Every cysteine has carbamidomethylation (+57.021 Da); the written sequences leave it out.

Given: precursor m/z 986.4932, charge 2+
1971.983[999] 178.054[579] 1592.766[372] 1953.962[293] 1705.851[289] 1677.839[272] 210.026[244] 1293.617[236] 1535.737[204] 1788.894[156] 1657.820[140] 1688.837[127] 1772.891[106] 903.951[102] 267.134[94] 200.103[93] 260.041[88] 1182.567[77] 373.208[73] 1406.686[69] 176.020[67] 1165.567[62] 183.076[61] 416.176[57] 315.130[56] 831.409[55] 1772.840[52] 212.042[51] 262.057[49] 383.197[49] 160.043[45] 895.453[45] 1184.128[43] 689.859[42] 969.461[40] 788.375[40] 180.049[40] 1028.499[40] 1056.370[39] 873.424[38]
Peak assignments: 183.08 (b2-NH3+) | 200.10 (b2+) | 267.13 (y2+) | 315.13 (b3+) | 416.18 (b4+) | 788.38 (b14-NH3++) | 903.95 (b16++) | 1028.50 (b9+) | 1165.57 (b10+) | 1293.62 (b11+) | 1535.74 (b13+) | 1592.77 (b14+) | 1705.85 (b15+) | 1772.89 (y15+) | 1788.89 (b16-H2O+) | 1971.98 (precursor+)
Candidates, best first:
1. AQDTQEKLNHQLEGLTF (99%)
Mods: none; Chemical formula: C85H134N24O30; Theoretical neutral mass: 1970.9698 Da; Precursor error: +1.1 ppm; Intensity explained: 53%; Backbone bonds with an ion: 10 of 16; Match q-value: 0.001; Protein match: Apolipoprotein A-IV (APOA4, P06727); Species: Homo sapiens; Measured neutral mass: 1970.972 Da

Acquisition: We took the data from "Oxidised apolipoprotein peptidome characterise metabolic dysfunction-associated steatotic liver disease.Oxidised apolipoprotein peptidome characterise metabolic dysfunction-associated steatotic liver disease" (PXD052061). Taxonomy: Homo sapiens. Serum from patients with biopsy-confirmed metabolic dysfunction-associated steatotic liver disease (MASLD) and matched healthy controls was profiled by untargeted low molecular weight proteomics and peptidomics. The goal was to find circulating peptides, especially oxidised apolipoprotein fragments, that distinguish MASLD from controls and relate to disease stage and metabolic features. Sample details: material: serum. The workflow contained no protease digestion step. Instrument used: Q Exactive.